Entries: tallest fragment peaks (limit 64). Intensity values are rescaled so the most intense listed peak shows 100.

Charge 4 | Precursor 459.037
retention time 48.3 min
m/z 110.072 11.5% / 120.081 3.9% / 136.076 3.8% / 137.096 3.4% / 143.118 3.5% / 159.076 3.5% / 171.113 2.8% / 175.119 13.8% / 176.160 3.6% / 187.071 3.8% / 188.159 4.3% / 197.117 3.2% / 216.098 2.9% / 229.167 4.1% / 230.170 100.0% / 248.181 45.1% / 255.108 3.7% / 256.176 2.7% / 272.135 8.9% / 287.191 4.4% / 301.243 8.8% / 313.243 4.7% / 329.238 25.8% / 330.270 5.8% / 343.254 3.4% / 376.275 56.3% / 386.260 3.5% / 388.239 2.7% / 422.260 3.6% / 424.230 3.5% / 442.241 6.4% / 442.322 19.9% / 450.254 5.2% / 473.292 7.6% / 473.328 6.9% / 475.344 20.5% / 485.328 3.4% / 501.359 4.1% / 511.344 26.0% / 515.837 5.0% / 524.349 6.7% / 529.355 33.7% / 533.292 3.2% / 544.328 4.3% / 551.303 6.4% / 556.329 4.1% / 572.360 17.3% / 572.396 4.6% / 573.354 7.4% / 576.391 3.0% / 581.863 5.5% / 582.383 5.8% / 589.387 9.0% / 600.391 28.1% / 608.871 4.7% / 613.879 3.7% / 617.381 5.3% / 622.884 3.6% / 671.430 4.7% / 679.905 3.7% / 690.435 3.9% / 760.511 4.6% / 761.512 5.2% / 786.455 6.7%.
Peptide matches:
1. (tmt)-VLSAADK(tmt)TNVK(tmt) | high, 99%
PTMs: a TMT 6/10/11-plex tag on the N-terminus, a TMT 6/10/11-plex tag on K7 and a TMT 6/10/11-plex tag on K11; Theoretical neutral mass: 1832.1340 Da; Intensity explained: 69%; Bond coverage: 10 of 10; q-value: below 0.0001; Precursor neutral mass: 1832.119 Da; Residues the ladder does not order: none
Identified fragments: y1 at 376.275, y2 at 475.344, y3 at 589.387, y4 at 690.435, y5^2 at 524.349, y6^2 at 581.863, y7^2 at 617.381, b1 at 329.238, b2 at 442.322, b3 at 529.355, b4 at 600.391, b5 at 671.430, b6 at 786.455, b7^2 at 572.360, b8^2 at 622.884, b9^2 at 679.905, y5-NH3^2 at 515.837, y6-NH3^2 at 573.354, y7-NH3^2 at 608.871, b3-H2O at 511.344, b4-H2O at 582.383, b8-H2O^2 at 613.879, a1 at 301.243, a3 at 501.359, a4 at 572.396, int. SA at 159.076, int. AD at 187.071, int. TN at 216.098, int. DK(tmt) at 473.292, int. ADK(tmt) at 544.328, cleaved tag at 230.170

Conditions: The origin of the sample is Equus caballus. Experimental condition: strain: Warmblood; material: gluteus medius muscle; mixed groups: myofibrillar myopathy and control horses in one TMT10 set; extract: RIPA buffer protein extract, tryptic peptides. The proteins underwent trypsin digestion. Analysis was carried out on Q Exactive HF.